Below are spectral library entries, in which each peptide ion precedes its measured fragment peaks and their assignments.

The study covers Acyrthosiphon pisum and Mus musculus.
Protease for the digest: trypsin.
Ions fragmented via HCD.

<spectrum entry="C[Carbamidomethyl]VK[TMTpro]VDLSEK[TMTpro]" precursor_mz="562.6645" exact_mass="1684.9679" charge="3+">
<mz_array>110.071 136.076 141.102 169.097 173.092 175.119 187.090 195.113 201.123 215.085 223.108 230.170 232.111 260.106 286.176 305.215 314.171 346.708 388.288 405.315 451.320 461.305 477.263 504.383 532.378 560.373 568.215 580.363 647.405 667.395 692.409 696.263 697.260 713.942 780.479 808.344 809.347 810.344 895.506 924.430</mz_array>
<intensity_array>9 9 9 7 40 15 7 7 8 13 8 11 100 19 67 36 9 39 60 10 30 27 6 8 14 8 11 22 39 55 17 10 24 9 23 8 26 74 24 8</intensity_array>
<annotation>"" "" "" "" "" "" "" "" "" "" "" "" "a2" "b2" "" "tag ion" "" "b3(2+)" "" "" "y1" "" "" "" "" "" "" "y2" "internal K[TMTpro]VD" "y3" "b3" "" "" "y7(2+)" "y4" "" "" "" "y5" ""</annotation>
</spectrum>
Match probability: 0.99